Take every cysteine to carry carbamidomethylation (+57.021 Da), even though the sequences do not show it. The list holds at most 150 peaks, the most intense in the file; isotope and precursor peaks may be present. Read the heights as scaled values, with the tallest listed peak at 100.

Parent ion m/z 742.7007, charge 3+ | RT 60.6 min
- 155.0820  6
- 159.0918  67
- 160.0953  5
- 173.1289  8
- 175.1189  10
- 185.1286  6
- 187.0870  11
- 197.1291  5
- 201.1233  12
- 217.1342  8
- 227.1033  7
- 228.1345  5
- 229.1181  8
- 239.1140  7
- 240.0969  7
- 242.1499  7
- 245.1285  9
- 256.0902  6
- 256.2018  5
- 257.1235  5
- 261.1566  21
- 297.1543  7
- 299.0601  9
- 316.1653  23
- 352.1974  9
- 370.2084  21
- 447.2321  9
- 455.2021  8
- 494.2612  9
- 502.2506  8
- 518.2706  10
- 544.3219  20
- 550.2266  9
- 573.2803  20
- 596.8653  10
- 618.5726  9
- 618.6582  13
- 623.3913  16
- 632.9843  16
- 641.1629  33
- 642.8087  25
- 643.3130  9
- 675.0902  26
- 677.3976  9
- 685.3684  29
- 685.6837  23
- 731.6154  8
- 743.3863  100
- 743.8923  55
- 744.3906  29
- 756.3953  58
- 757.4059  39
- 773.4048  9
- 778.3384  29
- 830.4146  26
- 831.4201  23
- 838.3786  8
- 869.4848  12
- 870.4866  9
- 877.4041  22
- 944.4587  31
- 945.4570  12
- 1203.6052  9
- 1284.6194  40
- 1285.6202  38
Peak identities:
- 261.1566: y2
- 447.2321: y3
- 518.2706: y4
- 830.4146: y7
- 944.4587: y8
- 1284.6194: y11
- 642.8087: y11++
- 257.1235: b2
- 370.2084: b3
- 685.3684: b6
- 239.1140: b2-H2O
- 240.0969: b2-NH3
- 352.1974: b3-H2O
- 297.1543: int(PQA)
- 316.1653: int(PFA)
- 455.2021: int(PGWN)
- 573.2803: int(PFAWA)
- 159.0918: immonium W
- 160.0953: immonium W isotope
- 643.3130: y11++ isotope
- 831.4201: y7 isotope
- 945.4570: y8 isotope
- 1285.6202: y11 isotope
Leading candidate: QQIPFAWAPGWNSPQAWNK (near certain)
Modifications: none | Formula: C106H144N28O26 | Theoretical neutral mass: 2225.0807 Da | Intensity explained: 39% | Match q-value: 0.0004 | Residues whose order the peaks leave open: P4-A6, W7-A8, P9-W11, S13-Q15, N18-K19

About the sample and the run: Digestion: trypsin. Instrument: Q Exactive HF (fragmentation by HCD).